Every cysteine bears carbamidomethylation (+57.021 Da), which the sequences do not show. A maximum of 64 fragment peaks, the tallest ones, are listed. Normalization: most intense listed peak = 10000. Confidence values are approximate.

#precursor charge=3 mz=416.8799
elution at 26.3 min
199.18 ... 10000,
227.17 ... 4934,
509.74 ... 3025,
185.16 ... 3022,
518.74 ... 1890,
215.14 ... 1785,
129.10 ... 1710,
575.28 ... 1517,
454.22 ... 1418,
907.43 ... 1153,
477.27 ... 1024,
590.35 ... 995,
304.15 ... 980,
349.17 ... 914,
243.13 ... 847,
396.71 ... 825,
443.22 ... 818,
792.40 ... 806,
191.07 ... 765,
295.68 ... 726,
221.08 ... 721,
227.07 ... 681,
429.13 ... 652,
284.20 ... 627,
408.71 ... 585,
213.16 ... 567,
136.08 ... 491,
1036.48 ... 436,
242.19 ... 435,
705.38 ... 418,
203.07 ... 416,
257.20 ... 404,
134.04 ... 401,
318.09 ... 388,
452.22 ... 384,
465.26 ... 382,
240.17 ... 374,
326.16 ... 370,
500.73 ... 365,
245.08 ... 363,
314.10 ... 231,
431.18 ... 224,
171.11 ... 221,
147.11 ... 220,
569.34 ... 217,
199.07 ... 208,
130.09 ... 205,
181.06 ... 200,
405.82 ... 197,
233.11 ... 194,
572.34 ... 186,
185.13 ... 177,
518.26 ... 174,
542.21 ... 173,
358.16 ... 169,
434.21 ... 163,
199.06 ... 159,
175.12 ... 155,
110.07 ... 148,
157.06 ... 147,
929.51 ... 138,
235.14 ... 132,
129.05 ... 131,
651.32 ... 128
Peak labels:
134.04 → y1 +D
221.08 → y2 +S
349.17 → y3 +K
477.27 → y4 +K
590.35 → y5 +L
295.68 → y5 2+
705.38 → y6 +D
792.40 → y7 +S
396.71 → y7 2+
907.43 → y8 +D
454.22 → y8 2+
1036.48 → y9 +E
518.74 → y9 2+
575.28 → y10 2+ +L
213.16 → b2 +VL
203.07 → y2-H2O
572.34 → y5-H2O
509.74 → y9-H2O 2+
185.16 → a2
318.09 → int DSD
358.16 → int LED
431.18 → int DSDL
Shortlist:
  VLEDSDLKKSD (99%)
PTMs: none
Calculated monoisotopic mass: 1247.6245 Da
Share of listed intensity explained: 40%
Source protein: Endoplasmic reticulum chaperone BiP (HSPA5, P11021)

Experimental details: The sample under study is from Homo sapiens. The fragments were produced by HCD.